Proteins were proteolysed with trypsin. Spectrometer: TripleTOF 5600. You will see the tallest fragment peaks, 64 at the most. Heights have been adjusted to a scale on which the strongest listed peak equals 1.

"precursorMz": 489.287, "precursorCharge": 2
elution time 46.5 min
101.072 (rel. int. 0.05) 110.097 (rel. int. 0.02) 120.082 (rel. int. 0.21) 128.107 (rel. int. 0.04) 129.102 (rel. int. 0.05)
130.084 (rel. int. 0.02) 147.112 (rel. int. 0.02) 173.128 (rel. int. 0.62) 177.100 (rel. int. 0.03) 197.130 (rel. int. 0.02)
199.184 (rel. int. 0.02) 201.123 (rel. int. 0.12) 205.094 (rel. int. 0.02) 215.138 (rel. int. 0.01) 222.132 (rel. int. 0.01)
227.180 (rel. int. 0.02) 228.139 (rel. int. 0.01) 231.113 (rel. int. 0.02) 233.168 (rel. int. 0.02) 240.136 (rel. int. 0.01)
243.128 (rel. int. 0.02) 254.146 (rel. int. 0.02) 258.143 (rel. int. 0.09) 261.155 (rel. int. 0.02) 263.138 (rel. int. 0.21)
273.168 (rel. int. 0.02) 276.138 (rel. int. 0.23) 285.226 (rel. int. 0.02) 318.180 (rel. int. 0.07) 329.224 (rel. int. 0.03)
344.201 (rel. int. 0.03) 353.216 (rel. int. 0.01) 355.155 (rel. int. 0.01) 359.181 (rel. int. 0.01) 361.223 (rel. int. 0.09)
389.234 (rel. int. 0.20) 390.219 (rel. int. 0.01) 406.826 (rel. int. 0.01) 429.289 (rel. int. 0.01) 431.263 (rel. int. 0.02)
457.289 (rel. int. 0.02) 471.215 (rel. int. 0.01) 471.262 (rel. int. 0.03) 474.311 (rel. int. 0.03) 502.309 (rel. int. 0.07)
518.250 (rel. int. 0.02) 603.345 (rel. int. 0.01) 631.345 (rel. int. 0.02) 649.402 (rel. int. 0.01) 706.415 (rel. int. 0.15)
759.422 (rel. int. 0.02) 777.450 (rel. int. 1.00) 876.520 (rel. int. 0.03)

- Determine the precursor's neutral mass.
  It comes to 976.559 Da, via (m/z − 1.00728) × 2.

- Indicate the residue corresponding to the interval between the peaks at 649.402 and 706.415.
  The difference is 57.013, which corresponds to glycine (G), residue mass 57.021.

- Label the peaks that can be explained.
  - 147.112: y1+ +K
- 389.234: y3+ +LE
- 649.402: y5+ +FL
- 706.415: y6+ +G
- 777.450: y7+ +A
- 876.520: y8+ +V
- 201.123: b2+ +TV
- 129.102: y1-H2O+
- 130.084: y1-NH3+
- 258.143: y2-H2O+
- 254.146: b3-H2O+
- 173.128: a2+
- 318.180: int. GFL
- 431.263: int. GFLL
- 120.082: F immonium

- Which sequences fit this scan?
  1. TVAGFLLEK (prob. 0.99)

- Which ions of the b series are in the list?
  b2.

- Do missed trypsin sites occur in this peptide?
  Zero missed sites.

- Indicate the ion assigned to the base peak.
  m/z 777.450 is assigned as y7+, that is, the last 7 residues (AGFLLEK), charge 1+.